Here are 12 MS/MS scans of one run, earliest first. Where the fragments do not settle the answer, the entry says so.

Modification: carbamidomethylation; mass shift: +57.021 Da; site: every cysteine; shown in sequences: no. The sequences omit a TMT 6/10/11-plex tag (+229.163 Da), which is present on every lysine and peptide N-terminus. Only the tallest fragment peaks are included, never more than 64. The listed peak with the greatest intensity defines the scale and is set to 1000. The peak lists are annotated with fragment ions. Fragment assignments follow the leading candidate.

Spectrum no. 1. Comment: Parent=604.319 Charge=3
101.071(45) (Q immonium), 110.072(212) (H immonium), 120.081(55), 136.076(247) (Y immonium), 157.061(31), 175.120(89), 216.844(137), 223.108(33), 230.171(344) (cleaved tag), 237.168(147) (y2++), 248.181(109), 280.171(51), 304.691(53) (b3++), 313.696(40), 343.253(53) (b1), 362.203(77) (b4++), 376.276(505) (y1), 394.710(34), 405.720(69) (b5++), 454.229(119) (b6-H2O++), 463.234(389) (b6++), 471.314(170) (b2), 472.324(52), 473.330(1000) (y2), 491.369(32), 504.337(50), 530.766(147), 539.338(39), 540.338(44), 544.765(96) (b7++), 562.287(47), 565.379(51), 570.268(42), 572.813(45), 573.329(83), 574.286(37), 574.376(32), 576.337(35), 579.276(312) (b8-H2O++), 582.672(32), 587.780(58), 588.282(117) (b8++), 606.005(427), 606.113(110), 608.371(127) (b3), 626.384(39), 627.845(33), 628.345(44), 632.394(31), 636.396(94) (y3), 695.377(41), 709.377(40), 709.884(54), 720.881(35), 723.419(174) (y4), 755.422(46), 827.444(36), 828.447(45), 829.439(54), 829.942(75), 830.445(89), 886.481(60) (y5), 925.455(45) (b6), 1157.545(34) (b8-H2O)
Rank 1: IQHN[+0.9840]SDYSYPK (prob. 0.99)
Protein's organism: Rattus norvegicus | Stretches of unproven order: none

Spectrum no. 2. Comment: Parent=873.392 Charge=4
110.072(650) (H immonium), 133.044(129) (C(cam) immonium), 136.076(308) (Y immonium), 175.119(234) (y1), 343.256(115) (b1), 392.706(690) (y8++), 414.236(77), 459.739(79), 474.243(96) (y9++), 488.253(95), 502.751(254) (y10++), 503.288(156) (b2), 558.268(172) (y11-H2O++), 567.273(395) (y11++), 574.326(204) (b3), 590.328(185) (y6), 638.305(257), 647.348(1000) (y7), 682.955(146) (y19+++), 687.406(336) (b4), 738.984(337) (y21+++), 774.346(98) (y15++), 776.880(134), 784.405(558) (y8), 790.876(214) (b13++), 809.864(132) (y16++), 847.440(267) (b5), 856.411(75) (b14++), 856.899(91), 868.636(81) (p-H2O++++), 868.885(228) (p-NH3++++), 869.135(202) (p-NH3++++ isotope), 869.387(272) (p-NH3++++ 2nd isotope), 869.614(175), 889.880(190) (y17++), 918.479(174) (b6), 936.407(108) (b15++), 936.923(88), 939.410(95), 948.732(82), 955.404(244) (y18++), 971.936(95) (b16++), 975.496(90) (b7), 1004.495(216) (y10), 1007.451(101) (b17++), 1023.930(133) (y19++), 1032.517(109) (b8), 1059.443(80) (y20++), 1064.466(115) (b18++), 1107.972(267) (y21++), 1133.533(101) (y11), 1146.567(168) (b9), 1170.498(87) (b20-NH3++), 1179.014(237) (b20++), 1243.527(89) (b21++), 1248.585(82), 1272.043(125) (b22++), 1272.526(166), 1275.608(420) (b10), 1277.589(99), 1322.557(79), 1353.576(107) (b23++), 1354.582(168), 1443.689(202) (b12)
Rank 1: LCALCAGGNEPAHMCAANNDEGYHGSSGALR selected as M+1 (prob. 0.99)
Stretches of unproven order: N19-D20, S26-L30

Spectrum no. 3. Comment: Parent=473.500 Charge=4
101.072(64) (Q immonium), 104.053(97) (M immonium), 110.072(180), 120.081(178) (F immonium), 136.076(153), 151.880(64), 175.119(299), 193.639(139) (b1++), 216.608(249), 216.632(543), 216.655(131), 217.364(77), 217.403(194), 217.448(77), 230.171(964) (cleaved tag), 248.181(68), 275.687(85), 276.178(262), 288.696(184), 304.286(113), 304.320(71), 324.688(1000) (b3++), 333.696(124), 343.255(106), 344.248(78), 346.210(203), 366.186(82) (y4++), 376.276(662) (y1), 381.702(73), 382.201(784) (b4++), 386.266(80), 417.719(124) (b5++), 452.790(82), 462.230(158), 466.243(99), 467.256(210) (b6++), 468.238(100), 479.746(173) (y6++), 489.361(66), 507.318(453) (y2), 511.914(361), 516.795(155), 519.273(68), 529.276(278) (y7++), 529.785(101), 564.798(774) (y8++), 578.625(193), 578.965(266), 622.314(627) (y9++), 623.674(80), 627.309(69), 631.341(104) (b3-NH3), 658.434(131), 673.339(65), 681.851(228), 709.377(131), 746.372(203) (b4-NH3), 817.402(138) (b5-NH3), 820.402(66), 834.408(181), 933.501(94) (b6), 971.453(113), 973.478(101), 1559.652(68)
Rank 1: RFDDAVVQSDMK with a sodium ion in place of a proton (+21.982 Da) (unlocalised) (prob. 0.90)

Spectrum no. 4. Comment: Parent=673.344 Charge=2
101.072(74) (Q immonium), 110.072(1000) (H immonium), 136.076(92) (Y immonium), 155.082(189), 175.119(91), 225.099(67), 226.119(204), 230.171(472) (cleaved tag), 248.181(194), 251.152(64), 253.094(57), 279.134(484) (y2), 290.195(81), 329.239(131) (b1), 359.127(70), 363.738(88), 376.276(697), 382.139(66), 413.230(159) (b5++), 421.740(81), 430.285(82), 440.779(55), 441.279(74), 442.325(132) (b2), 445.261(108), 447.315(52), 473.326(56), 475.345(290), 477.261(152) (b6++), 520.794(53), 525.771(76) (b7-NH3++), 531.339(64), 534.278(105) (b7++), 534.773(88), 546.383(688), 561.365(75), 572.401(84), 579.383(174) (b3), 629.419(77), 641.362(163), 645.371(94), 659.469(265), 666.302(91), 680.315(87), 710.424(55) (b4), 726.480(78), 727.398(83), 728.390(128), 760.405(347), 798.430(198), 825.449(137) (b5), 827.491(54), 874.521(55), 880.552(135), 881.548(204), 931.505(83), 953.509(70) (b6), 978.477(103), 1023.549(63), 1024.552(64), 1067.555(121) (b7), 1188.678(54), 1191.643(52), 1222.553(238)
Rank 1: VLHMDQNPY (prob. 0.99)
Protein's organism: Rattus norvegicus | Stretches of unproven order: P8-Y9

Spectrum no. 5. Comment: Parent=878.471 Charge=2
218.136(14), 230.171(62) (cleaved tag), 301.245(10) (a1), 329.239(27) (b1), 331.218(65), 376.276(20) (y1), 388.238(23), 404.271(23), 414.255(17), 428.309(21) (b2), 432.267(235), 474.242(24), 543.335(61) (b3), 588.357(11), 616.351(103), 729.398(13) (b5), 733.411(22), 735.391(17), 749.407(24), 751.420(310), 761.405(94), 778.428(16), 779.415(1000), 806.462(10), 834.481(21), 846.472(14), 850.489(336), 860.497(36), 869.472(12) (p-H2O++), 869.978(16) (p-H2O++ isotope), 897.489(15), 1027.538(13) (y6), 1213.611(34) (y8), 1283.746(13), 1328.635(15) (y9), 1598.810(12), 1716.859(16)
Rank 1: VVN[+0.9840]ADISCQYK (prob. 0.65)

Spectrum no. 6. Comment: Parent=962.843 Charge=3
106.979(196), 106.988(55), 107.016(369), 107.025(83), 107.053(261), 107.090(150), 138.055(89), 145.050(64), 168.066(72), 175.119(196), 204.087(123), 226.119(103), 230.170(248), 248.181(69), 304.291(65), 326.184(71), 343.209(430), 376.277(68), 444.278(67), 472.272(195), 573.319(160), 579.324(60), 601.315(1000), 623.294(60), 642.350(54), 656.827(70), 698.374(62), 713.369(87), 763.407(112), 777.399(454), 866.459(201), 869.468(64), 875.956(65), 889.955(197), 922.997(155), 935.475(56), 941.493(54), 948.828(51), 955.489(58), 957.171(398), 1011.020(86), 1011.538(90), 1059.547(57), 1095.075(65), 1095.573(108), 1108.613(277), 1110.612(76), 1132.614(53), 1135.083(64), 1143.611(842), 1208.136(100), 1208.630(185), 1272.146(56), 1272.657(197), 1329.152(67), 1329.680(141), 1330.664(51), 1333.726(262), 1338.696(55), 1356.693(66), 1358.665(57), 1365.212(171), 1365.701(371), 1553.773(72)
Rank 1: no confident match

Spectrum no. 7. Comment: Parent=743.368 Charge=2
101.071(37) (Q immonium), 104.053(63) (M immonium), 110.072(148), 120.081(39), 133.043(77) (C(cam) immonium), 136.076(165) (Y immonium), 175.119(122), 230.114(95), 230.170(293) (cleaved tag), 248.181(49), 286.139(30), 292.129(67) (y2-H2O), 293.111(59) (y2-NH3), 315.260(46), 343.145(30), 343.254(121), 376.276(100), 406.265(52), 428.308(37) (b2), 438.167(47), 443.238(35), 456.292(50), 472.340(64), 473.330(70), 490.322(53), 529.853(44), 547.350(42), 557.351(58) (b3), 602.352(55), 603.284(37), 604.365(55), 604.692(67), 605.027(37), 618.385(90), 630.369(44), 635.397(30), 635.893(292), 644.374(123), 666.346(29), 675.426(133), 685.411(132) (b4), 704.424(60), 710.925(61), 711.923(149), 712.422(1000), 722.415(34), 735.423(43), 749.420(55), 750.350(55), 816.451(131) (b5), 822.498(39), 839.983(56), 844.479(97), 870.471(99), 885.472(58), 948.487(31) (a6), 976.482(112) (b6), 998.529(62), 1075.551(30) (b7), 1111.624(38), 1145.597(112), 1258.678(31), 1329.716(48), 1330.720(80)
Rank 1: VVEQMCVTQY (prob. 0.80)

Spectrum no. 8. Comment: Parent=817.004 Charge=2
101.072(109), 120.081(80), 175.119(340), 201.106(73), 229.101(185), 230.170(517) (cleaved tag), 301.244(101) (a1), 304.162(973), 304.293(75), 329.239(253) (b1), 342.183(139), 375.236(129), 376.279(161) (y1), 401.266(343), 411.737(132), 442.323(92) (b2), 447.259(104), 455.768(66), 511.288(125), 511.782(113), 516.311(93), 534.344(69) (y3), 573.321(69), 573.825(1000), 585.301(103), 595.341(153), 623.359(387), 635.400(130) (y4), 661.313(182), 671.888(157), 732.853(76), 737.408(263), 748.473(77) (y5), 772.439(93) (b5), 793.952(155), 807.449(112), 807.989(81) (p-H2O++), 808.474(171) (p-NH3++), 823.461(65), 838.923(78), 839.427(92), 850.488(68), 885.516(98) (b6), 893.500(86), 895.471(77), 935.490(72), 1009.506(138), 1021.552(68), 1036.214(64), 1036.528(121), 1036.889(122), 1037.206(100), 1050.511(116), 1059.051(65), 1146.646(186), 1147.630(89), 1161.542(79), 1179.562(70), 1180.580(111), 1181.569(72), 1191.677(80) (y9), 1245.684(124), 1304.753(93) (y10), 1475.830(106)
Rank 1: VLSENILTGTK (prob. 0.90)
Protein's organism: Rattus norvegicus | Stretches of unproven order: S3-N5, G9-T10

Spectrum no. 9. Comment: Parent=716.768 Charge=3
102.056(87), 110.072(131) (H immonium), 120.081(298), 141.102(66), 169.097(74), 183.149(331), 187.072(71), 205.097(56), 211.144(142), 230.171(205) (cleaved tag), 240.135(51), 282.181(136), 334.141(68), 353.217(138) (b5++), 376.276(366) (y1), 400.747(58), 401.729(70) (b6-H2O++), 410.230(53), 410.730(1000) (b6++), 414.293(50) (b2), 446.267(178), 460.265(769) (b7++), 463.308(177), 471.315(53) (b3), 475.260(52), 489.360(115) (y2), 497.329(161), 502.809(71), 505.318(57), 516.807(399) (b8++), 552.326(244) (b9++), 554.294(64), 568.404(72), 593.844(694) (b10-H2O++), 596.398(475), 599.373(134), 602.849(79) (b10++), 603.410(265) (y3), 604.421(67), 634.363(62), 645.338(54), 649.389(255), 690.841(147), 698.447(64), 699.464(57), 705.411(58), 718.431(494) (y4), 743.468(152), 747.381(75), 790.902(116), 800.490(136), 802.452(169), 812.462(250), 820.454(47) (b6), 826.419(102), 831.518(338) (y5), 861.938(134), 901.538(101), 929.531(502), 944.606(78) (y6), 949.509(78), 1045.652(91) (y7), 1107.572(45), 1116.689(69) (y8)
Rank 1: AIGPHDVLATLLN[+0.9840]NLK (prob. 0.95)
Protein's organism: Rattus norvegicus | Stretches of unproven order: A1-I2, P4-H5

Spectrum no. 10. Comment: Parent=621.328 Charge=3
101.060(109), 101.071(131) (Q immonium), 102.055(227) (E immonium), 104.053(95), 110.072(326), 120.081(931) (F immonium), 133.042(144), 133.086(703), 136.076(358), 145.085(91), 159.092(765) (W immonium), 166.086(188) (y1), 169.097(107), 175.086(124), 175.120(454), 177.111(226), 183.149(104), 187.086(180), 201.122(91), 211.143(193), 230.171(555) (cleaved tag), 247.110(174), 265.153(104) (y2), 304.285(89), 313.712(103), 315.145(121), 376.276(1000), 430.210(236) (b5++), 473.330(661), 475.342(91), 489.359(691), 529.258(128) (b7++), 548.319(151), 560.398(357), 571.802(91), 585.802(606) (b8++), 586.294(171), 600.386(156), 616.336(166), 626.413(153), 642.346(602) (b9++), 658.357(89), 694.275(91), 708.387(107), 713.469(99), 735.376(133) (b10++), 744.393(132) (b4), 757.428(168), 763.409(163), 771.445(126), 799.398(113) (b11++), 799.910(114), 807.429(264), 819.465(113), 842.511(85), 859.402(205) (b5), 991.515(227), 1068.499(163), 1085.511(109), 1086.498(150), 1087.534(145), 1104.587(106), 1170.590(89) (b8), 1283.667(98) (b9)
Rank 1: NRDEDPTLLWQVF (prob. 0.99)
Protein's organism: Rattus norvegicus | Stretches of unproven order: N1-E4, P6-T7

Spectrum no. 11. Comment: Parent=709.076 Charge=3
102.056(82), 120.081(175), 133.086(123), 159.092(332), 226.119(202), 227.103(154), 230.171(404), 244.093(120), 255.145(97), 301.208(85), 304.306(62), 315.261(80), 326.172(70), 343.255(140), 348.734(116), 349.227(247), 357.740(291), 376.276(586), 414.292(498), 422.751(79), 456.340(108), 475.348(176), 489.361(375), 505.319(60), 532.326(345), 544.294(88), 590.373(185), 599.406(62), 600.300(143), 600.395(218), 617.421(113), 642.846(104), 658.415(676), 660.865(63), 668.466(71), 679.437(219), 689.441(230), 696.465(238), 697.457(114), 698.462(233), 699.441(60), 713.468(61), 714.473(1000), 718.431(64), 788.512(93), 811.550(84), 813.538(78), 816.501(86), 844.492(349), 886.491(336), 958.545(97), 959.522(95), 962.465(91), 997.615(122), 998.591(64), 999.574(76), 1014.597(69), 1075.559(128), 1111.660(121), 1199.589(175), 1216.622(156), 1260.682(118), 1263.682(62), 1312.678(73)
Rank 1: unidentified

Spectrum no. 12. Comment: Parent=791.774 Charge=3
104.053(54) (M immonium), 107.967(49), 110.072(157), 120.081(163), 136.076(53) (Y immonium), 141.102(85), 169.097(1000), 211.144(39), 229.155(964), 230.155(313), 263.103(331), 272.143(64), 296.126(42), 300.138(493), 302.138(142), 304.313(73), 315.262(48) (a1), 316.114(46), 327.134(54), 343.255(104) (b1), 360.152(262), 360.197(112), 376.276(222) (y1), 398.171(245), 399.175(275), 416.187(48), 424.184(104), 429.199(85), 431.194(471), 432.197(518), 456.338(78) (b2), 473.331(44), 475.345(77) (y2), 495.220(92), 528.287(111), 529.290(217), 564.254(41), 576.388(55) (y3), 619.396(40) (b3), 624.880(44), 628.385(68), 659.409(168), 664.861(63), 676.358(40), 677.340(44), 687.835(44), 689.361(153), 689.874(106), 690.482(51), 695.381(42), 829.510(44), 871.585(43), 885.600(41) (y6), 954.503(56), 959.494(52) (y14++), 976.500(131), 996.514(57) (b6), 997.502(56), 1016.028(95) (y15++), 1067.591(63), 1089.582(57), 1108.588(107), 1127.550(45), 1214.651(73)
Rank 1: ILYMMDEINNPVLTVK with a sodium ion in place of a proton (+21.982 Da) (unlocalised) (prob. 0.40)

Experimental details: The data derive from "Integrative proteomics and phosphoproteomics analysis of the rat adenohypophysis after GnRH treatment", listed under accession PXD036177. Organism(s): Rattus norvegicus. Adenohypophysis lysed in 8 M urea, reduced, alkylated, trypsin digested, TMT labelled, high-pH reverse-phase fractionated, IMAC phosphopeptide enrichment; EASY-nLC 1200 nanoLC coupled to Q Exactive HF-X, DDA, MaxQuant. Experimental condition: material: adenohypophysis; multiplexed conditions: negative control and GnRH (gonadorelin) treated. Peptides were generated by digestion with trypsin. Fragmentation was carried out by HCD.